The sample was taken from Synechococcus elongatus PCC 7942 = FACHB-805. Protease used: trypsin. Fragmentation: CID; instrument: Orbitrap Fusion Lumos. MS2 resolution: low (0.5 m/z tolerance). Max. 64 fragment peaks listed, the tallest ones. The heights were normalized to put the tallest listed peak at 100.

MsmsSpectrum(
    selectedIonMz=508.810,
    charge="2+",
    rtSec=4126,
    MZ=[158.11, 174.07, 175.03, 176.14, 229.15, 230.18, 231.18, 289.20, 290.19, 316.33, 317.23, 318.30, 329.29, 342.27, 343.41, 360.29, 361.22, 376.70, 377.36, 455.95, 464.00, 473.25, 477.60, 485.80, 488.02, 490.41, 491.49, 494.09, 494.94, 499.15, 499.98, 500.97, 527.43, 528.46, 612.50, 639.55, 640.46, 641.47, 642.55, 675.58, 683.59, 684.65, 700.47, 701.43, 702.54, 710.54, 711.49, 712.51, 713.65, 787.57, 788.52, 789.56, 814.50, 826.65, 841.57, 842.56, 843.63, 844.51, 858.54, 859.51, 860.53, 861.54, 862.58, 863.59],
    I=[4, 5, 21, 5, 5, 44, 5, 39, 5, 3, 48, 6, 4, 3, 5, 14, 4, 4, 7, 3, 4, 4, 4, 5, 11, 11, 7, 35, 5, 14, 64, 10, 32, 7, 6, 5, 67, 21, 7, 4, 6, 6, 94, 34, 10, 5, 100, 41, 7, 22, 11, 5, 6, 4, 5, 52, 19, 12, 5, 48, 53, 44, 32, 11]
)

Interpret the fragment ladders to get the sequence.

In neutral form, the 2+ precursor at m/z 508.810 has a mass of 1015.605 Da.

y ladder (C-terminus first), start = water + proton (19.018):
y1 175.03: +156.01 = R
y3 377.36: +202.33 = maybe A + M, or D + S, or T + T; order not shown
y4 490.41: +113.05 = L/I
y6 700.47: +210.06 = maybe L/I + P; order not shown
End of the y ladder to MH+: 316.14 = S with the terminal +229.16

b series, read from the N-terminus, beginning at a proton (1.007):
b1 317.23: +316.22 = S with the terminal +229.16
b3 527.43: +210.20 = maybe L/I + P; order not shown
b4 640.46: +113.03 = L/I
b5 711.49: +71.03 = A
b6 842.56: +131.07 = M
Delta mass, final b ion to full peptide (MH+ minus water): 156.04 = R

Sequence with mass gaps: [+229.1629]-S{210.20}LAMR. Mass does not tell L from I, so L stands for either.

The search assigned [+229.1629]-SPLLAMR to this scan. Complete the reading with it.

PL accounts for the 210.20 gap (calc. 210.137).
The whole peptide comes to 1015.605 Da, against 1015.605 measured.

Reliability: 0.90
Annotation: y1-NH3 (158.11); y1 (175.03); a1 (289.20); b1 (317.23); y3-NH3 (360.29); y3-NH3 isotope (361.22); y3 (377.36); y4-NH3 (473.25); y4 (490.41); precursor-H2O^2 (499.98); b3 (527.43); b3 isotope (528.46); a4 (612.50); b4 (640.46); b4 isotope (641.47); y6 (700.47); y6 isotope (701.43); b5 (711.49); b5 isotope (712.51); a6 (814.50); b6 (842.56); b6 isotope (843.63)